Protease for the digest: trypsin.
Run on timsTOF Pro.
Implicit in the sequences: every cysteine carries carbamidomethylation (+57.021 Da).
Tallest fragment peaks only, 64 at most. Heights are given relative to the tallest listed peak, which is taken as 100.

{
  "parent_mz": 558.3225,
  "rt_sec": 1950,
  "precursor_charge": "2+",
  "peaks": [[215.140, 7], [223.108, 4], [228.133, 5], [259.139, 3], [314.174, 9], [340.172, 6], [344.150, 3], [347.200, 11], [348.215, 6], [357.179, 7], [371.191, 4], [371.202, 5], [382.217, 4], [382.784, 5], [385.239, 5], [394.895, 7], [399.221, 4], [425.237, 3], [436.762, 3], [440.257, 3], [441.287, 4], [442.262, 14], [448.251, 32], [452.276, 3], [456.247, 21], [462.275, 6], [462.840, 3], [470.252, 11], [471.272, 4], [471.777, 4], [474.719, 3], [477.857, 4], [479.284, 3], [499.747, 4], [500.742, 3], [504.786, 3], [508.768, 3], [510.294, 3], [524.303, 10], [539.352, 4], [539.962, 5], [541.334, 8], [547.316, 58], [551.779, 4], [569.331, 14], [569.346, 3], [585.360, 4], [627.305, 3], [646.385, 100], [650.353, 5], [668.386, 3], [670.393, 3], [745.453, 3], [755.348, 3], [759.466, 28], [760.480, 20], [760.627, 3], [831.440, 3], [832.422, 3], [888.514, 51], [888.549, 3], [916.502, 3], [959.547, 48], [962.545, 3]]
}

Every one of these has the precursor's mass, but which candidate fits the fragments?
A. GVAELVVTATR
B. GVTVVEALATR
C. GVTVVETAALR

The answer is A.

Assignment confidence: very high, 99%
Annotation: 228.13 is b3, 259.14 is y2-17, 347.20 is y3, 357.18 is b4, 442.26 is a5, 448.25 is y4, 470.25 is b5, 471.27 is y9-18^2+, 471.78 is y9-18^2+ M+1, 541.33 is a6, 547.32 is y5, 569.33 is b6, 646.39 is y6, 668.39 is b7, 759.47 is y7, 888.51 is y8, 959.55 is y9